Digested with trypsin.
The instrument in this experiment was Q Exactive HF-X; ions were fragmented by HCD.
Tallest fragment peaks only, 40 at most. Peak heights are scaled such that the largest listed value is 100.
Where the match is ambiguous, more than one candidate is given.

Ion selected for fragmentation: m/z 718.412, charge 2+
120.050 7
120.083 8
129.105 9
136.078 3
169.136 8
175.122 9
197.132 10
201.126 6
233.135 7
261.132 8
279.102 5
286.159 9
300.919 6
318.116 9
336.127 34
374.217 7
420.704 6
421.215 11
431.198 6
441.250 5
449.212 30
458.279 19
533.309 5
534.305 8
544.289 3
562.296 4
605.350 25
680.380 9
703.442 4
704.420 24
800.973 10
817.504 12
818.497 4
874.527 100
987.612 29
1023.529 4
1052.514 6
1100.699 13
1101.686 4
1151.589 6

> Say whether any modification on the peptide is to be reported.
Yes, modified as follows: oxidation on M3.

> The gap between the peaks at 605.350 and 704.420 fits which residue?
Here the gap is 99.070, a match for valine (V) with its residue mass of 99.068.

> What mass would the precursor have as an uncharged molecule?
(m/z − 1.00728) × 2 = 1434.809 Da.

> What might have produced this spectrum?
{"STM[+15.9949]LIGLVFPSVR": "confident, 99%"}

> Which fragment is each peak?
874.53,y(8)
336.13,b(3)
449.21,b(4)
987.61,y(9)
605.35,y(5)
704.42,y(6)
458.28,y(4)
1100.70,y(10)
817.50,y(7)
421.22,a(4)
318.12,b(3)-H2O
175.12,y(1)
120.08,immonium F
534.31,a(5)
261.13,internal M[+15.9949]L
374.22,internal M[+15.9949]LI
233.14,internal M[+15.9949]L-CO
431.20,b(4)-H2O
441.25,y(4)-NH3
562.30,b(5)
544.29,b(5)-H2O

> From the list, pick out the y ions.
y1, y4, y5, y6, y7, y8, y9 and y10.

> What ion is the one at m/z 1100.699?
The ion at m/z 1100.699 is y(10), corresponding to the last 10 residues (LIGLVFPSVR), charge 1+.

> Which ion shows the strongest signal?
You are looking at y(8) at m/z 874.527, which corresponds to the last 8 residues (GLVFPSVR), charge 1+.